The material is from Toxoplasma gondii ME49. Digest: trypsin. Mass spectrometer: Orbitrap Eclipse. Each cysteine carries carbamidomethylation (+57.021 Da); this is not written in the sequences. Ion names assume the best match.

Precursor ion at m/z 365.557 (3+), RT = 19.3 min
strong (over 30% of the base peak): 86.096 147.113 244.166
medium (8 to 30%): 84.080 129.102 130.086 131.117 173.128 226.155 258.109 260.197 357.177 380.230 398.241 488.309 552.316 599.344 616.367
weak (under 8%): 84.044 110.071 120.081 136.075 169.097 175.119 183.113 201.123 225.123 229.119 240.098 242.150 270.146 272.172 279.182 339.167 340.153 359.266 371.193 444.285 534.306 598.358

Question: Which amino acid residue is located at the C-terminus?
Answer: It is lysine (K).

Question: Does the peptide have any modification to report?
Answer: No modification to report.

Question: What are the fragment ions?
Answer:
| m/z | ion |
|---|---|
| 147.11 | y(1) +K |
| 244.17 | y(2) +P |
| 444.29 | y(4) +TV |
| 226.16 | b(2) +KP |
| 398.24 | b(4) +AT |
| 552.32 | b(6) +PG |
| 129.10 | y(1)-18 |
| 130.09 | y(1)-17 |
| 279.18 | b(3)-18 |
| 380.23 | b(4)-18 |
| 534.31 | b(6)-18 |
| 270.15 | int. PAT |
| 84.08 | K-17 immonium |

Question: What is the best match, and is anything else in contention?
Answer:
* KPATPGVTVPK, near certain, 99%

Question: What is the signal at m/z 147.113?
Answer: m/z 147.113 is due to y(1), that is, the last residue (K), charge 1+.